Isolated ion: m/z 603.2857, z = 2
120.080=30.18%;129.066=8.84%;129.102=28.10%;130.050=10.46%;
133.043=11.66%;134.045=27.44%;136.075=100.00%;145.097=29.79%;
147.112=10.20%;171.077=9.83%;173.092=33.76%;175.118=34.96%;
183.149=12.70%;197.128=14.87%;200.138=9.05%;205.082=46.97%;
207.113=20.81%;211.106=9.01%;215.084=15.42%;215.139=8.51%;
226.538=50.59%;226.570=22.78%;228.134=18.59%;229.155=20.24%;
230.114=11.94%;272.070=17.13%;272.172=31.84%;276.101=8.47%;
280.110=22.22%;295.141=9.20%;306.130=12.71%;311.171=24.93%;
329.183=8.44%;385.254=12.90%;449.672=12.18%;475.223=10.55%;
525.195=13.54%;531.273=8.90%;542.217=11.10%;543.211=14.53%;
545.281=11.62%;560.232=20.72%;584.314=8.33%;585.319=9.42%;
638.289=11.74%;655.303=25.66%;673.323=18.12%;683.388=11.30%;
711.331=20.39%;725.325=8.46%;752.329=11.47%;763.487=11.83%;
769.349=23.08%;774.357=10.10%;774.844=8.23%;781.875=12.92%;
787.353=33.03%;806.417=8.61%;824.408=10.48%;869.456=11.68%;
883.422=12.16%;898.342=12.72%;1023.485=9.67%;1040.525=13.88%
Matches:
  QTNDTINLTAD 99%
Elemental formula: C48H80N14O22 | Calculated monoisotopic mass: 1204.5572 Da | Matched intensity: 25% | Cleavages seen: 7 of 10 | Protein: Peptidase S8 (CBS1_04240, A0ABX5QRB4) | Precursor neutral mass: 1204.557 Da | Termini: one end was not made by the enzyme | Order taken from the database: Q1-T2, N3-T5
Interpreted peaks: 134.045 = y1, 205.082 = y2, 230.114 = b2, 306.130 = y3, 311.171 = internal TIN-H2O, 329.183 = internal TIN, 542.217 = b5-H2O, 543.211 = b5-NH3, 560.232 = b5, 655.303 = b6-H2O, 673.323 = b6, 769.349 = b7-H2O, 787.353 = b7, 883.422 = b8-NH3

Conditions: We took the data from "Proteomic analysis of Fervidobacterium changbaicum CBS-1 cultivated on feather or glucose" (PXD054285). Species of origin: Fervidobacterium changbaicum. Sample conditions: strain: CBS-1; genome: CP026721. Digestion: trypsin. Measurements were performed with Orbitrap Exploris 480 as the instrument.